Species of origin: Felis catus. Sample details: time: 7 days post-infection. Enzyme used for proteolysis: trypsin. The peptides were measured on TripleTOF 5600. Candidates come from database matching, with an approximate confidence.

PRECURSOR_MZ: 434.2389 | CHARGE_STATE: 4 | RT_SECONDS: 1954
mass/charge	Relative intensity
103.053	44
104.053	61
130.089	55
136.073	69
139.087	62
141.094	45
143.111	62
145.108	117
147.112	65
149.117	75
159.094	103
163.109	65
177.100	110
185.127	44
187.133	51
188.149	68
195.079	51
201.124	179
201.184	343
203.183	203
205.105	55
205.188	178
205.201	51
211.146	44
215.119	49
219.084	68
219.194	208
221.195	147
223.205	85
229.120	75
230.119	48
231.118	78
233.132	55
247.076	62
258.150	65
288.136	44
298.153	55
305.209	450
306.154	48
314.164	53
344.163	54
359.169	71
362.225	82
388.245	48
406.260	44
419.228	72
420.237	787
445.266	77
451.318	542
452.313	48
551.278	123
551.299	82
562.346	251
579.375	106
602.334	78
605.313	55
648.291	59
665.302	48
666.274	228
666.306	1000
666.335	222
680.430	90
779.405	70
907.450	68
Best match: [+304.2054]-DMDIAGFTQK[+304.2054]
Confidence: confident
Close rivals: none close
Modified residues: an iTRAQ 8-plex tag on the N-terminus and an iTRAQ 8-plex tag on K10 | Precursor error: -0.8 ppm | Intensity explained: 39% | Bonds covered: 8 of 9 | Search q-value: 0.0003 | Source protein: Myosin XVIIIA (MYO18A, A0ABI8AK07) | Position in protein: 1462-1471 | Protein's organism: Felis catus | Observed mass: 1732.926 Da
Peak labels: [(104.053, "imm(M)"), (420.237, "b(1)"), (451.318, "y(1)"), (551.278, "b(2)"), (562.346, "y(2)-NH3"), (579.375, "y(2)"), (648.291, "b(3)-H2O"), (666.306, "b(3)"), (680.430, "y(3)"), (779.405, "b(4)"), (907.450, "b(6)")]